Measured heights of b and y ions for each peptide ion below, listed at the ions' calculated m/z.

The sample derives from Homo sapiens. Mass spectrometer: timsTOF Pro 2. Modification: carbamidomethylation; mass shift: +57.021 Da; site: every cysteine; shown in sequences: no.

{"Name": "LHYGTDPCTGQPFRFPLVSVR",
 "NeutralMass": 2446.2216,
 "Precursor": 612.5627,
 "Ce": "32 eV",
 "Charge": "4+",
 "mz": [251.150, 414.214, 460.288, 471.235, 487.301, 551.735, 572.283, 573.372, 609.361, 670.425, 673.391, 687.310, 701.901, 752.425, 832.440, 880.967, 944.393],
 "intensity": [95, 143, 580, 105, 323, 552, 999, 438, 980, 466, 476, 552, 361, 95, 504, 580, 114],
 "annotation": ["b2+", "b3+", "y4+", "b4+", "y8++", "b10++", "b5+", "y5+", "y10++", "y6+", "y11++", "b6+", "y12++", "y13++", "y14++", "y15++", "b8+"]}

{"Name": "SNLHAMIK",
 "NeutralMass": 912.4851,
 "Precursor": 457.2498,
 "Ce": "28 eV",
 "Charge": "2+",
 "mz": [260.197, 391.237, 452.225, 462.274, 523.262, 599.333, 654.303, 712.417, 767.387],
 "intensity": [751, 464, 440, 999, 519, 448, 240, 264, 120],
 "annotation": ["y2+", "y3+", "b4+", "y4+", "b5+", "y5+", "b6+", "y6+", "b7+"]}

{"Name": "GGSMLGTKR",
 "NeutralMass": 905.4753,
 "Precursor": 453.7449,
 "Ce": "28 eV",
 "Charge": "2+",
 "mz": [202.082, 303.214, 333.123, 404.262, 461.283, 574.367, 705.408, 792.440, 849.461],
 "intensity": [70, 68, 89, 105, 999, 966, 109, 100, 22],
 "annotation": ["b3+", "y2+", "b4+", "y3+", "y4+", "y5+", "y6+", "y7+", "y8+"]}

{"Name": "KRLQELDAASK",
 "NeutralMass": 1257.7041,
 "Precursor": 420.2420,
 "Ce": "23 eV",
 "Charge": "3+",
 "mz": [234.145, 376.219, 384.740, 491.246, 526.346, 565.812, 604.330, 655.389, 733.373],
 "intensity": [317, 719, 999, 305, 341, 573, 305, 122, 122],
 "annotation": ["y2+", "y4+", "b6++", "y5+", "b4+", "y10++", "y6+", "b5+", "y7+"]}

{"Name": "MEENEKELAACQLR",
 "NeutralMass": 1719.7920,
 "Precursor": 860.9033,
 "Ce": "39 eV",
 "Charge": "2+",
 "mz": [261.090, 288.203, 390.133, 416.262, 504.176, 576.292, 633.218, 647.329, 718.366, 761.313, 831.451, 890.356, 960.493, 1003.440, 1074.477, 1088.588, 1145.514, 1217.631, 1305.545, 1331.674, 1546.688],
 "intensity": [262, 212, 330, 85, 406, 406, 406, 999, 898, 339, 423, 754, 711, 449, 220, 93, 85, 93, 279, 212, 203],
 "annotation": ["b2+", "y2+", "b3+", "y3+", "b4+", "y4+", "b5+", "y5+", "y6+", "b6+", "y7+", "b7+", "y8+", "b8+", "b9+", "y9+", "b10+", "y10+", "b11+", "y11+", "b13+"]}

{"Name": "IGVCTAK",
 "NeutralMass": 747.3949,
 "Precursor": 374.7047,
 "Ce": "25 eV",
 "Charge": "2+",
 "mz": [218.150, 319.198, 479.228, 578.297, 635.318],
 "intensity": [576, 999, 728, 559, 830],
 "annotation": ["y2+", "y3+", "y4+", "y5+", "y6+"]}

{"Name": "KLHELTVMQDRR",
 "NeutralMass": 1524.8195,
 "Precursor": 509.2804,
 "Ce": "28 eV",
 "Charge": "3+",
 "mz": [242.186, 311.190, 331.220, 353.177, 379.245, 402.711, 411.248, 446.247, 453.235, 508.288, 509.777, 574.298, 574.306, 621.372, 642.828, 676.361, 699.370, 705.346, 722.420, 821.488, 905.462, 952.528, 1018.546, 1147.589],
 "intensity": [163, 184, 559, 94, 35, 232, 160, 38, 191, 38, 999, 971, 208, 177, 867, 83, 236, 187, 173, 94, 35, 153, 76, 173],
 "annotation": ["b2+", "b5++", "y2+", "y5++", "b3+", "y6++", "b7++", "y3+", "y7++", "b4+", "y8++", "y9++", "y4+", "b5+", "y10++", "b11++", "y11++", "y5+", "b6+", "b7+", "y7+", "b8+", "y8+", "y9+"]}

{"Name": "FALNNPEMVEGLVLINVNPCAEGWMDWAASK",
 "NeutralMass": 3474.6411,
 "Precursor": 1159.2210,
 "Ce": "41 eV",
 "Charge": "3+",
 "mz": [234.145, 305.182, 376.219, 446.240, 560.283, 562.298, 677.325, 754.818, 786.378, 808.366, 811.840, 861.374, 917.419, 918.396, 974.938, 1016.487, 1031.480, 1051.467, 1081.014, 1145.530, 1166.067, 1180.509, 1202.551, 1230.588, 1251.546, 1280.122, 1315.635, 1345.642, 1411.577, 1414.703, 1458.690, 1508.630, 1527.788, 1622.673, 1640.872],
 "intensity": [333, 170, 798, 356, 527, 348, 666, 697, 302, 999, 85, 263, 163, 302, 178, 294, 77, 85, 418, 163, 372, 85, 108, 348, 170, 434, 201, 77, 310, 256, 294, 318, 418, 411, 372],
 "annotation": ["y2+", "y3+", "y4+", "b4+", "b5+", "y5+", "y6+", "y13++", "b7+", "y7+", "y14++", "y15++", "b8+", "y16++", "y17++", "b9+", "y18++", "y9+", "y19++", "b10+", "y21++", "y10+", "b11+", "y22++", "y11+", "y23++", "b12+", "y24++", "y12+", "b13+", "y26++", "y13+", "b14+", "y14+", "b15+"]}

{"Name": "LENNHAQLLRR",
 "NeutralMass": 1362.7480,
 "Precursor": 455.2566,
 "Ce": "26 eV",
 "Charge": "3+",
 "mz": [243.134, 378.746, 447.275, 471.220, 504.297, 557.388, 561.318, 625.839, 893.543, 1007.586],
 "intensity": [184, 404, 418, 503, 553, 170, 999, 744, 71, 149],
 "annotation": ["b2+", "y6++", "y7++", "b4+", "y8++", "y4+", "y9++", "y10++", "y7+", "y8+"]}

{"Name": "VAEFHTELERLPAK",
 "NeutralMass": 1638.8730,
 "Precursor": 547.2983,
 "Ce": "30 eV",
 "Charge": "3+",
 "mz": [300.155, 315.203, 428.287, 528.806, 584.283, 584.388, 597.336, 606.804, 663.346, 670.870, 713.430, 735.391, 747.391, 770.910, 826.515, 955.557, 1056.605],
 "intensity": [532, 551, 196, 280, 392, 999, 906, 224, 532, 318, 439, 383, 663, 112, 812, 93, 355],
 "annotation": ["b3+", "y3+", "y4+", "y9++", "b5+", "y5+", "y10++", "b10++", "b11++", "y11++", "y6+", "y12++", "b13++", "y13++", "y7+", "y8+", "y9+"]}

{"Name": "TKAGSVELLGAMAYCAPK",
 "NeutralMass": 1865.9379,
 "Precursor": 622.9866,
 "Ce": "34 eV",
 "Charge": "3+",
 "mz": [315.203, 541.262, 638.297, 673.352, 709.334, 786.436, 840.374, 911.411, 968.433],
 "intensity": [999, 423, 261, 109, 478, 576, 261, 413, 727],
 "annotation": ["y3+", "y10++", "y5+", "b7+", "y6+", "b8+", "y7+", "y8+", "y9+"]}